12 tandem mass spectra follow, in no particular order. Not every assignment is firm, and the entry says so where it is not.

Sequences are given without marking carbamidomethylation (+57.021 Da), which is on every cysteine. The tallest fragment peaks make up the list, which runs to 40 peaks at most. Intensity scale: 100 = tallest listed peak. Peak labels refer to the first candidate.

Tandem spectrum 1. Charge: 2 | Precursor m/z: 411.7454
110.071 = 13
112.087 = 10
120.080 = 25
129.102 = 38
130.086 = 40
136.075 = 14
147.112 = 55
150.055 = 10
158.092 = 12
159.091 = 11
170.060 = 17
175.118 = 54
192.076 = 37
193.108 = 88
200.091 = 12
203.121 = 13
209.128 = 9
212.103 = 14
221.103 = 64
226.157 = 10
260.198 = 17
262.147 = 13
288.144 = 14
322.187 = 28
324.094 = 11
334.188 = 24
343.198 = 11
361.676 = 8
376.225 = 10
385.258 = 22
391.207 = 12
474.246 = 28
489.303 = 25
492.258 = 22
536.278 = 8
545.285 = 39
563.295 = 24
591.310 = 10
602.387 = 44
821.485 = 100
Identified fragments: [(147.112, "y1"), (260.198, "y2"), (489.303, "y4"), (602.387, "y5"), (221.103, "b2"), (334.188, "b3"), (563.295, "b5"), (129.102, "y1-H2O"), (130.086, "y1-NH3"), (545.285, "b5-H2O"), (193.108, "a2"), (343.198, "int. LTQ"), (110.071, "immonium H")]
Likeliest peptide: HT(-h2o)LTQIK
Chance of being right: 0.90
Modifications: dehydration on T2
Intensity explained: 47%
Bonds covered: 4 of 6
Taxon: Homo sapiens

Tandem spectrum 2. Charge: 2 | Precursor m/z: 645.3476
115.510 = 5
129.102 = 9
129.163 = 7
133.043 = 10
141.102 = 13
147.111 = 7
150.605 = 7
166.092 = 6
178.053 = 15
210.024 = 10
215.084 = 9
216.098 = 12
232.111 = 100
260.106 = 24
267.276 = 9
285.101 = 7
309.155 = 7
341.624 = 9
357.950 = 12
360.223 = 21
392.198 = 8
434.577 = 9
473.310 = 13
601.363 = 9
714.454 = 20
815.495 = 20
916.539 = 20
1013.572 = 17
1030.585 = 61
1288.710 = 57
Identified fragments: [(147.111, "y1"), (360.223, "y3"), (473.310, "y4"), (601.363, "y5"), (714.454, "y6"), (815.495, "y7"), (916.539, "y8"), (1030.585, "y9"), (260.106, "b2"), (129.102, "y1-H2O"), (1013.572, "y9-NH3"), (133.043, "a1"), (232.111, "a2"), (216.098, "int. NT")]
Likeliest peptide: CVNTTLQIK(fo)GK
Chance of being right: 0.90
Modifications: formylation on K9
Intensity explained: 64%
Bonds covered: 8 of 10
Taxon: Homo sapiens

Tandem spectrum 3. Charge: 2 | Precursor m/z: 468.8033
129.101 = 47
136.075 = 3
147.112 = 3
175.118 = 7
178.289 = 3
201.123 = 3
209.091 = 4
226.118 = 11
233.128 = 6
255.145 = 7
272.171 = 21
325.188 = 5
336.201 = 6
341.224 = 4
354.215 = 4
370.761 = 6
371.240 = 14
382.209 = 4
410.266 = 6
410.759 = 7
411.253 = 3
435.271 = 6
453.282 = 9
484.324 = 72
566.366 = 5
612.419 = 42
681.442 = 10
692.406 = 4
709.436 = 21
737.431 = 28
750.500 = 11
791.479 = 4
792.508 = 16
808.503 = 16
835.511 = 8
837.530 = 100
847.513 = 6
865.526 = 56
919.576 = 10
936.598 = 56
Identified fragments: [(175.118, "y1"), (272.171, "y2"), (371.240, "y3"), (484.324, "y4"), (612.419, "y5"), (370.761, "y6²⁺"), (837.530, "y7"), (325.188, "b3"), (453.282, "b4"), (566.366, "b5"), (255.145, "y2-NH3"), (354.215, "y3-NH3"), (410.266, "y7-H2O²⁺"), (410.759, "y7-NH3²⁺"), (435.271, "b4-H2O"), (936.598, "parent"), (226.118, "int. D(-h2o)K")]
Likeliest peptide: VD(-h2o)KKIVPR
Chance of being right: 0.90
Modifications: dehydration on D2
Intensity explained: 58%
Bonds covered: 7 of 7

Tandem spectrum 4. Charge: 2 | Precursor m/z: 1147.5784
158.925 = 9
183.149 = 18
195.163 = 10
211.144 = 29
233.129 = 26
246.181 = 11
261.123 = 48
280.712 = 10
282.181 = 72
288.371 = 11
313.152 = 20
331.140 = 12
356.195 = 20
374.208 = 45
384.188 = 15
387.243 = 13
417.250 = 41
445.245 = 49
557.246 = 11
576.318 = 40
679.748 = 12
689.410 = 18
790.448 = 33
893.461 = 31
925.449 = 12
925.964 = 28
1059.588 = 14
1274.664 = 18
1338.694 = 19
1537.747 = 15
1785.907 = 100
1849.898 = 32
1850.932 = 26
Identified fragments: [(246.181, "y2"), (576.318, "y5"), (689.410, "y6"), (790.448, "y7"), (1338.694, "y12"), (1537.747, "y14"), (1849.898, "y18"), (925.449, "y18²⁺"), (261.123, "b2"), (374.208, "b3"), (445.245, "b4"), (1059.588, "y10-CH4SO"), (1785.907, "y18-CH4SO"), (893.461, "y18-CH4SO²⁺"), (356.195, "b3-H2O"), (233.129, "a2"), (417.250, "a4"), (183.149, "int. PL-CO"), (211.144, "int. PL"), (282.181, "int. PLA"), (313.152, "int. APGS"), (331.140, "int. LGC"), (384.188, "int. PGSAA")]
Likeliest peptide: YPLAPGSAAQTNSM(ox)VTLGCLVK
Chance of being right: 0.90
Modifications: oxidation on M14
Intensity explained: 83%
Bonds covered: 9 of 21
Cleavage: one end was not made by the enzyme

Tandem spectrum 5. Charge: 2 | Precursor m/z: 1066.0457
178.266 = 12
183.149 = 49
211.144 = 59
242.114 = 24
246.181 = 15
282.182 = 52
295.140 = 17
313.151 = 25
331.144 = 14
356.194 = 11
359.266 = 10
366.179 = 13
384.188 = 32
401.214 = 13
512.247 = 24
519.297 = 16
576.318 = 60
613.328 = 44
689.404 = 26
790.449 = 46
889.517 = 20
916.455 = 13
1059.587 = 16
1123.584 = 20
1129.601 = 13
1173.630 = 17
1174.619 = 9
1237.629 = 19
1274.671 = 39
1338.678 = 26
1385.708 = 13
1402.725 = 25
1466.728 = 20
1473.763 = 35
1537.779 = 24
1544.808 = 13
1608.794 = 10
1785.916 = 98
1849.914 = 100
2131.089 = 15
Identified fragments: [(246.181, "y2"), (359.266, "y3"), (519.297, "y4"), (576.318, "y5"), (689.404, "y6"), (790.449, "y7"), (889.517, "y8"), (1123.584, "y10"), (1237.629, "y11"), (1338.678, "y12"), (1466.728, "y13"), (1537.779, "y14"), (1849.914, "y18"), (211.144, "b2"), (282.182, "b3"), (1059.587, "y10-CH4SO"), (1173.630, "y11-CH4SO"), (1274.671, "y12-CH4SO"), (1544.808, "y15-CH4SO"), (1785.916, "y18-CH4SO"), (916.455, "y18-H2O²⁺"), (183.149, "a2"), (2131.089, "parent"), (242.114, "int. PGS"), (313.151, "int. APGS"), (331.144, "int. LGC"), (384.188, "int. PGSAA"), (512.247, "int. PGSAAQ")]
Likeliest peptide: PLAPGSAAQTNSM(ox)VTLGCLVK
Chance of being right: 0.98
Modifications: oxidation on M13
Intensity explained: 81%
Bonds covered: 14 of 20
Cleavage: one end was not made by the enzyme

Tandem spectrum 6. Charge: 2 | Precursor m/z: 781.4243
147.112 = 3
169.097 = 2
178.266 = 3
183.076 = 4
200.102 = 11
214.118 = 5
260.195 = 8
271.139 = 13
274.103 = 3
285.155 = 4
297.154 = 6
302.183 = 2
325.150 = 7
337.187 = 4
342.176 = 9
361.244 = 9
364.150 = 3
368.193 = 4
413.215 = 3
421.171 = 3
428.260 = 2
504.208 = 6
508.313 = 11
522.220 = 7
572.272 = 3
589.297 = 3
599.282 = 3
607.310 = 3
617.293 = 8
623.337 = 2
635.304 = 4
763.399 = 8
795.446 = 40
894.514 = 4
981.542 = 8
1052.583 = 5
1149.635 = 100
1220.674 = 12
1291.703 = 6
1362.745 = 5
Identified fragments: [(428.260, "y3"), (795.446, "y7"), (894.514, "y8"), (981.542, "y9"), (1052.583, "y10"), (1149.635, "y11"), (1220.674, "y12"), (1291.703, "y13"), (1362.745, "y14"), (200.102, "b2"), (271.139, "b3"), (342.176, "b4"), (413.215, "b5"), (183.076, "b2-NH3"), (325.150, "b4-NH3"), (169.097, "int. AP"), (214.118, "int. AAA"), (297.154, "int. PAQ"), (368.193, "int. PAQA")]
Likeliest peptide: AQAAAPASVPAQAPK(fo)R
Chance of being right: 0.90
Modifications: formylation on K15
Intensity explained: 72%
Bonds covered: 9 of 15
Taxon: Homo sapiens

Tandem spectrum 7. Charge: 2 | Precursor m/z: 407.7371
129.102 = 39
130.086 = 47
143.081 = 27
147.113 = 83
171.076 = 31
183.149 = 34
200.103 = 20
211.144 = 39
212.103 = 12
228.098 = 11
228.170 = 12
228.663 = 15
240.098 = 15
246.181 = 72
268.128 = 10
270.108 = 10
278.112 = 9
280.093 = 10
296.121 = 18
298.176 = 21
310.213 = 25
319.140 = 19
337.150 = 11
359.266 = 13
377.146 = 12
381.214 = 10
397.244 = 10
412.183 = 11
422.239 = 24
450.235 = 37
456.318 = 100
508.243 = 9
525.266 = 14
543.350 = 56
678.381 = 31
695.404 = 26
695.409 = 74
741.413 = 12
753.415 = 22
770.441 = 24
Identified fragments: [(147.113, "y1"), (246.181, "y2"), (359.266, "y3"), (456.318, "y4"), (228.663, "y4²⁺"), (543.350, "y5"), (171.076, "b2"), (129.102, "y1-H2O"), (130.086, "y1-NH3"), (228.170, "y2-H2O"), (695.409, "y7-H2O"), (143.081, "a2"), (183.149, "int. PI-CO"), (211.144, "int. PI"), (298.176, "int. SPI"), (310.213, "int. PIV"), (397.244, "int. SPIV")]
Likeliest peptide: TS(-h2o)TSPIVK
Chance of being right: 0.55
Runners-up: T(-h2o)STSPIVK - 0.20; TST(-h2o)SPIVK - 0.15

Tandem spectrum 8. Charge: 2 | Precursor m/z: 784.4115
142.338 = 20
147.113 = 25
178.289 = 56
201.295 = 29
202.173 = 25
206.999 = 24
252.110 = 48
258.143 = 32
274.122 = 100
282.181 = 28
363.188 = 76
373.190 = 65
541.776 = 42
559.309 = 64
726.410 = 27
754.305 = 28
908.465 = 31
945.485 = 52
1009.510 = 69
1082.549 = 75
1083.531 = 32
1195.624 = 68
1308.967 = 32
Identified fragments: [(147.113, "y1"), (363.188, "y3"), (559.309, "y5"), (945.485, "y8"), (1082.549, "y9"), (541.776, "y9²⁺"), (1195.624, "y10"), (274.122, "b2"), (373.190, "b3"), (908.465, "b7"), (1009.510, "b8"), (258.143, "y2-H2O")]
Likeliest peptide: LCVLHEK(fo)TPVSEK
Chance of being right: 0.90
Modifications: formylation on K7
Intensity explained: 67%
Bonds covered: 8 of 12
Taxon: Bos taurus

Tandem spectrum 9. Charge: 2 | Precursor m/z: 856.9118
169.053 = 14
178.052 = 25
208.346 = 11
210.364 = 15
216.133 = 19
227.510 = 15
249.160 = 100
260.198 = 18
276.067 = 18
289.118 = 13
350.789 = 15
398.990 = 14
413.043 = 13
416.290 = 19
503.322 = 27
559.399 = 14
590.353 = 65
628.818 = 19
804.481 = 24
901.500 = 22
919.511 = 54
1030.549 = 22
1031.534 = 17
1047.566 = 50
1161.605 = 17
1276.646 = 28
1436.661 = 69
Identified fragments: [(260.198, "y2"), (416.290, "y3"), (503.322, "y4"), (590.353, "y5"), (804.481, "y7"), (919.511, "y8"), (1047.566, "y9"), (1161.605, "y10"), (1276.646, "y11"), (1436.661, "y12"), (901.500, "y8-H2O"), (1030.549, "y9-NH3"), (249.160, "a2"), (276.067, "int. CD")]
Likeliest peptide: YICDNQDTISSK(fo)LK
Chance of being right: 0.90
Modifications: formylation on K12
Intensity explained: 72%
Bonds covered: 10 of 13
Taxon: Bos taurus

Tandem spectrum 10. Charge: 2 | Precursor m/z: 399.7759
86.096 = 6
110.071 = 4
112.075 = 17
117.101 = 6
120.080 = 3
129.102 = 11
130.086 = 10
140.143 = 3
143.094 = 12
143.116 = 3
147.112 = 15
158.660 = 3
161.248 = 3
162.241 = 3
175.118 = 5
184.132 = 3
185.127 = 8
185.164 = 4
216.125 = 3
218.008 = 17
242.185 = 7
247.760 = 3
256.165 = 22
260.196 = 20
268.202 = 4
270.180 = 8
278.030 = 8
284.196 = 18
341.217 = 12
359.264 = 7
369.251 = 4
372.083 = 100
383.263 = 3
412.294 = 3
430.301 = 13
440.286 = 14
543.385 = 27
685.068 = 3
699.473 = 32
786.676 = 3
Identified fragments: [(147.112, "y1"), (260.196, "y2"), (359.264, "y3"), (430.301, "y4"), (543.385, "y5"), (699.473, "y6"), (256.165, "b2"), (369.251, "b3"), (440.286, "b4"), (270.180, "b5²⁺"), (129.102, "y1-H2O"), (130.086, "y1-NH3"), (242.185, "y2-H2O"), (284.196, "int. LAV"), (341.217, "int. K(fo)LA"), (86.096, "immonium L/I")]
Likeliest peptide: VK(fo)LAVLK
Chance of being right: 0.85
Runners-up: something else - 0.15
Modifications: formylation on K2
Intensity explained: 50%
Bonds covered: 6 of 6
Taxon: Homo sapiens

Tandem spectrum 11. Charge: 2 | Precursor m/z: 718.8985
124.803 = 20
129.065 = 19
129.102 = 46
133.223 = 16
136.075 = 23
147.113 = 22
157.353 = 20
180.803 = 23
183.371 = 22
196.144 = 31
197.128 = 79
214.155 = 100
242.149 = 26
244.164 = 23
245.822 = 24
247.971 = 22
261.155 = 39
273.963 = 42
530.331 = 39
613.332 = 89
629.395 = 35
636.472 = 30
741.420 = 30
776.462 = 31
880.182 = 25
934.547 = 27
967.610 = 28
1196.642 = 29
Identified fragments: [(147.113, "y1"), (261.155, "y2"), (530.331, "y4"), (629.395, "y5"), (776.462, "y6"), (934.547, "y8"), (242.149, "b2"), (129.102, "y1-H2O"), (214.155, "a2")]
Likeliest peptide: QIFNGTFVK(fo)LNK
Chance of being right: 0.85
Runners-up: something else - 0.15
Modifications: formylation on K9
Intensity explained: 38%
Bonds covered: 7 of 11
Taxon: Homo sapiens

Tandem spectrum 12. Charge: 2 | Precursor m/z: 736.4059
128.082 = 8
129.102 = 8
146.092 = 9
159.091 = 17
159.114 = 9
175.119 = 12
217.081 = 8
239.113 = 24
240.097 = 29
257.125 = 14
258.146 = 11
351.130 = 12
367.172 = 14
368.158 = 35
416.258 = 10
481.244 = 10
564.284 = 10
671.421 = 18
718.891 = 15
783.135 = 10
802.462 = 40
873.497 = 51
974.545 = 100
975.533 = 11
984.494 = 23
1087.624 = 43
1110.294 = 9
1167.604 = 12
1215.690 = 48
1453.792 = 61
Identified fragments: [(175.119, "y1"), (416.258, "y3"), (671.421, "y5"), (802.462, "y6"), (873.497, "y7"), (974.545, "y8"), (1087.624, "y9"), (1215.690, "y10"), (257.125, "b2"), (239.113, "b2-H2O"), (240.097, "b2-NH3"), (367.172, "b3-H2O"), (368.158, "b3-NH3"), (481.244, "b4-NH3")]
Likeliest peptide: QQQLTAMK(fo)VIQR
Chance of being right: 0.45
Runners-up: QQQLTAMK(fo)VLQR - 0.45

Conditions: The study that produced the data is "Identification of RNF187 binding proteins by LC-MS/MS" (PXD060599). The analysed material came from Homo sapiens. The digestion used trypsin. The data come from Orbitrap Fusion Lumos. These are deconvoluted peaks, so an ion of higher charge, the precursor included, can appear at its 1+ m/z.